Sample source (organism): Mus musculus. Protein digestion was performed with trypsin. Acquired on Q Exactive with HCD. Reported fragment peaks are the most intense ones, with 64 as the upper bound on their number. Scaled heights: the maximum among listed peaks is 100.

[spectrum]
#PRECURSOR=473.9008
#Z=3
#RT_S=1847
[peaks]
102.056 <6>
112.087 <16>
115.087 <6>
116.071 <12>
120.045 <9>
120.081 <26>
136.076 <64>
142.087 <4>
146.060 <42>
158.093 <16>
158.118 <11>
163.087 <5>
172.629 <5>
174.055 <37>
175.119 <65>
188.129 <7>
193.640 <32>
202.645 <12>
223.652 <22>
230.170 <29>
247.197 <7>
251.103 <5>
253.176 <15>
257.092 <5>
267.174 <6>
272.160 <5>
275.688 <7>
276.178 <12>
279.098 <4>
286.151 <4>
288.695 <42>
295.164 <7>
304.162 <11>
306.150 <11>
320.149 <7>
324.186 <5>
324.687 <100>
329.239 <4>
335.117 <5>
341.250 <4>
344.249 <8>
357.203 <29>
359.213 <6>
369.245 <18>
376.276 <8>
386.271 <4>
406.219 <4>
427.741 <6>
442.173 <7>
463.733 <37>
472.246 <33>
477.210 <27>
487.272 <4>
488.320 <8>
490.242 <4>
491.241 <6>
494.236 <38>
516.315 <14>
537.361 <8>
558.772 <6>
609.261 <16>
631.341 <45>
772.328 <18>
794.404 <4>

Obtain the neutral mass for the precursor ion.
A neutral mass of 1418.681 Da follows from (m/z − 1.00728) × 3.

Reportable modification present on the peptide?
Yes. Modification(s): a TMT 6/10/11-plex tag on the N-terminus and oxidation to kynurenine on W6.

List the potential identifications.
* [TMT6plex]-RFDYDW[Trp->Kynurenin]ER | 90%

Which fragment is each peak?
{"immonium E": 102.056, "immonium R-NH3": 112.087, "immonium F": 120.081, "immonium Y": 136.076, "y1-NH3": 158.093, "y1": 175.119, "b1²⁺": 193.640, "cleaved tag": 230.170, "int(DY-CO)": 251.103, "b2²⁺": 267.174, "int(DY)": 279.098, "y2-H2O": 286.151, "y2": 304.162, "b3²⁺": 324.687, "b1": 386.271, "b4²⁺": 406.219, "b5²⁺": 463.733, "y3-NH3": 477.210, "y3": 494.236, "b2-NH3": 516.315, "b6²⁺": 558.772, "y4": 609.261, "b3-NH3": 631.341, "y5": 772.328, "b4-NH3": 794.404}

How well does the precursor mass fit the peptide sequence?
The m/z should be 473.9000 in theory, so the error is +1.7 ppm.

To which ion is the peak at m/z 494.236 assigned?
The ion at m/z 494.236 is y3, corresponding to the last 3 residues (WER), charge 1+.

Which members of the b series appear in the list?
b1, b2, b3, b4, b5 and b6.

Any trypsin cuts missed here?
After R1; 1 in total.